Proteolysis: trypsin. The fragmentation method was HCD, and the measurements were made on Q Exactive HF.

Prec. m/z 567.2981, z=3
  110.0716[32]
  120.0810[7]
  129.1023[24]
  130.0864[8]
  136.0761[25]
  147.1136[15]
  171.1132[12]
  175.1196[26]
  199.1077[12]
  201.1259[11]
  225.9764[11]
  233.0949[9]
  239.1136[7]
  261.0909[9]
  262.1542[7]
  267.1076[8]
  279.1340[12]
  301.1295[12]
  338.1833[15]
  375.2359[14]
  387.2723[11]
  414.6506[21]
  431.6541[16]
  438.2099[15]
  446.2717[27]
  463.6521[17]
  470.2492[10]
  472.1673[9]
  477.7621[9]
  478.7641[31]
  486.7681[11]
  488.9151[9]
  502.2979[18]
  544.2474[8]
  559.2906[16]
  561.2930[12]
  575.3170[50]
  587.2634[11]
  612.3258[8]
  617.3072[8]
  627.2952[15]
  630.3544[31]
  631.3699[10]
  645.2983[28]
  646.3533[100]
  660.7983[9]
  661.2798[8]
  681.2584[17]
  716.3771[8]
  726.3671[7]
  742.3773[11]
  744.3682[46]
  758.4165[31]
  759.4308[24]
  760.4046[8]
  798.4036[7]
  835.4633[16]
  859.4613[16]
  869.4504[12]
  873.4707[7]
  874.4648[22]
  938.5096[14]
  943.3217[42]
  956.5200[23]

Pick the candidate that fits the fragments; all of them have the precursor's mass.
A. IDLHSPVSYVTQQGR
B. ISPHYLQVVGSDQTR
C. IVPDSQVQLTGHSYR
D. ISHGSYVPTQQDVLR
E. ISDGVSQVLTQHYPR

Choice D, ISHGSYVPTQQDVLR.

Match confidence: secure, 99%
Assignments: 110.0716 (immonium H); 136.0761 (immonium Y); 175.1196 (y1); 201.1259 (b2); 338.1833 (b3); 387.2723 (y3); 470.2492 (y8-NH3^2); 478.7641 (y8^2); 502.2979 (y4); 561.2930 (prec-H2O^3); 617.3072 (a6); 627.2952 (b6-H2O); 630.3544 (y5); 645.2983 (b6); 716.3771 (a7); 726.3671 (b7-H2O); 744.3682 (b7); 758.4165 (y6); 859.4613 (y7); 938.5096 (y8-H2O); 956.5200 (y8)